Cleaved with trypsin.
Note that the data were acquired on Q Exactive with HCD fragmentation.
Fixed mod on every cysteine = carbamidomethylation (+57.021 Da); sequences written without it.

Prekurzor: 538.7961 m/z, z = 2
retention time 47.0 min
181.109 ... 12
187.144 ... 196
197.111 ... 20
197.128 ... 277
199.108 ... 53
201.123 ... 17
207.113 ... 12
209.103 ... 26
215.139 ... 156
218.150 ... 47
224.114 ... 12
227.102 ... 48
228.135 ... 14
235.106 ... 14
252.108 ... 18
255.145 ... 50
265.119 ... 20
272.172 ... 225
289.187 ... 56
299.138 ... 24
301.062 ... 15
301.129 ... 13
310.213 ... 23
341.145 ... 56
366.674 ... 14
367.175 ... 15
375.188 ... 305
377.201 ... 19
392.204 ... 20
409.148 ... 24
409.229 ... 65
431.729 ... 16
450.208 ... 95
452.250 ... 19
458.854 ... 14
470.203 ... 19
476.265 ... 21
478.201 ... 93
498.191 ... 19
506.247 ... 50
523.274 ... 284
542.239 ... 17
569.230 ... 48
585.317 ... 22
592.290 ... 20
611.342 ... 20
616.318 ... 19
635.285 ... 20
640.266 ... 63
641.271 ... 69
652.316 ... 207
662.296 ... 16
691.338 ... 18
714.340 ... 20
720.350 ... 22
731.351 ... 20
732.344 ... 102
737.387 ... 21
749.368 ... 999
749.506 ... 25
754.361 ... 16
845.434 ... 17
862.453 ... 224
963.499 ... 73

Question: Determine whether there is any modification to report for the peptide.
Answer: No modifications to list.

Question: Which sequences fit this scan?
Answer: LTLPENHPR (99%)

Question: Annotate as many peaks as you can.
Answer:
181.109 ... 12 [?]
187.144 ... 196 [a2+]
197.111 ... 20 [?]
197.128 ... 277 [b2-H2O+]
199.108 ... 53 [internal PE-CO]
201.123 ... 17 [?]
207.113 ... 12 [?]
209.103 ... 26 [?]
215.139 ... 156 [b2+]
218.150 ... 47 [?]
224.114 ... 12 [internal NH-CO]
227.102 ... 48 [internal PE]
228.135 ... 14 [?]
235.106 ... 14 [?]
252.108 ... 18 [internal NH]
255.145 ... 50 [y2-NH3+]
265.119 ... 20 [?]
272.172 ... 225 [y2+]
289.187 ... 56 [?]
299.138 ... 24 [?]
301.062 ... 15 [?]
301.129 ... 13 [?]
310.213 ... 23 [b3-H2O+]
341.145 ... 56 [internal PEN]
366.674 ... 14 [y6-NH3++]
367.175 ... 15 [?]
375.188 ... 305 [y6++]
377.201 ... 19 [?]
392.204 ... 20 [y3-NH3+]
409.148 ... 24 [?]
409.229 ... 65 [y3+]
431.729 ... 16 [y7++]
450.208 ... 95 [?]
452.250 ... 19 [?]
458.854 ... 14 [?]
470.203 ... 19 [?]
476.265 ... 21 [?]
478.201 ... 93 [internal PENH]
498.191 ... 19 [?]
506.247 ... 50 [y4-NH3+]
523.274 ... 284 [y4+]
542.239 ... 17 [?]
569.230 ... 48 [?]
585.317 ... 22 [?]
592.290 ... 20 [?]
611.342 ... 20 [?]
616.318 ... 19 [?]
635.285 ... 20 [y5-NH3+]
640.266 ... 63 [?]
641.271 ... 69 [?]
652.316 ... 207 [y5+]
662.296 ... 16 [?]
691.338 ... 18 [?]
714.340 ... 20 [?]
720.350 ... 22 [?]
731.351 ... 20 [?]
732.344 ... 102 [y6-NH3+]
737.387 ... 21 [?]
749.368 ... 999 [y6+]
749.506 ... 25 [?]
754.361 ... 16 [?]
845.434 ... 17 [y7-NH3+]
862.453 ... 224 [y7+]
963.499 ... 73 [y8+]

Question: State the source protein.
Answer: Small ribosomal subunit protein uS4 (LMXM_07_0680, E9AL81), residues 59 to 67; it is shared, with other genes numbering 1.

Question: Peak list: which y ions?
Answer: y2, y3, y4, y5, y6, y7 and y8.